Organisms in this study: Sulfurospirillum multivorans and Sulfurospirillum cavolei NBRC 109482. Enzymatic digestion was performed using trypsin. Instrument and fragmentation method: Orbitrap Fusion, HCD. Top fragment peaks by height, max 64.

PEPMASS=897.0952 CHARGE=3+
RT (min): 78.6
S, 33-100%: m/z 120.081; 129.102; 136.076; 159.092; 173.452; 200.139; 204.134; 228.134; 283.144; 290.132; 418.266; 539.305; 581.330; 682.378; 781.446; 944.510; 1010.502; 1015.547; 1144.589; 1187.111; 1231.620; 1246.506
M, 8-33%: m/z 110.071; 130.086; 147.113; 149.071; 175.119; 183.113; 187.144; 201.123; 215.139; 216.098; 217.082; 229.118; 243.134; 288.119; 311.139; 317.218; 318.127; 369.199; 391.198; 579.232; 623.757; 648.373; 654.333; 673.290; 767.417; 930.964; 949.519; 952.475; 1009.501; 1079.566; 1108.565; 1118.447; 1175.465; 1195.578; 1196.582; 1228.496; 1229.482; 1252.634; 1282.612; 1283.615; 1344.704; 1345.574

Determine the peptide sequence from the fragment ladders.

The precursor is at m/z 897.0952, its charge is 3+, and its neutral mass is 2688.264 Da.

y series, C-terminal residue first, counted from water plus a proton (19.018):
y1 147.113: +128.095 = K
y2 204.134: +57.021 = G
y3 317.218: +113.084 = L/I
y4 418.266: +101.048 = T
y5 581.330: +163.064 = Y
y6 682.378: +101.048 = T
y7 781.446: +99.068 = V
y8 944.510: +163.064 = Y
y9 1015.547: +71.037 = A
y10 1144.589: +129.042 = E
y11 1231.620: +87.031 = S
y12 1344.704: +113.084 = L/I
Subtracting the last y ion from MH+: 1344.57 = an unassigned stretch

b series, read from the N-terminus, starting from a proton (1.007):
b2 228.134: +227.127 = a gap (could be A + R, or L/I + N, or Q + V, in either order)
b3 391.198: +163.064 = Y
b 1118.447: +727.249 = an unassigned stretch
b 1175.465: +57.018 = G
b 1246.506: +71.041 = A
b 1345.574: +99.068 = V

Reading, N- to C-terminus: (227.127 Da)Y(727.249 Da)GAVLSEAYVTYTLGK (unresolved stretches are given as masses). L = Leu or Ile.

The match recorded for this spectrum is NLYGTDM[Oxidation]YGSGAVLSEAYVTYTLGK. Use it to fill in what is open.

- NL: calculated 227.127, observed 227.127
- GTDM[Oxidation]YGS: calculated 727.248, observed 727.249
The whole peptide comes to 2688.263 Da, against 2688.264 measured.

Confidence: secure, 99%
Assigned peaks: y1-H2O+ (129.102) | y1-NH3+ (130.086) | imm(Y) (136.076) | y1+ (147.113) | internal TL-CO (187.144) | a2+ (200.139) | y4-NH3++ (201.123) | y2+ (204.134) | internal TL (215.139) | internal SGA (216.098) | internal TD (217.082) | b2+ (228.134) | internal SEA (288.119) | y3+ (317.218) | b3+ (391.198) | y4+ (418.266) | y5+ (581.330) | y6+ (682.378) | y7+ (781.446) | y8+ (944.510) | y9+ (1015.547) | b10+ (1118.447) | y10+ (1144.589) | b11+ (1175.465) | b12-H2O+ (1228.496) | b12-NH3+ (1229.482) | y11+ (1231.620) | b12+ (1246.506) | y12+ (1344.704) | b13+ (1345.574)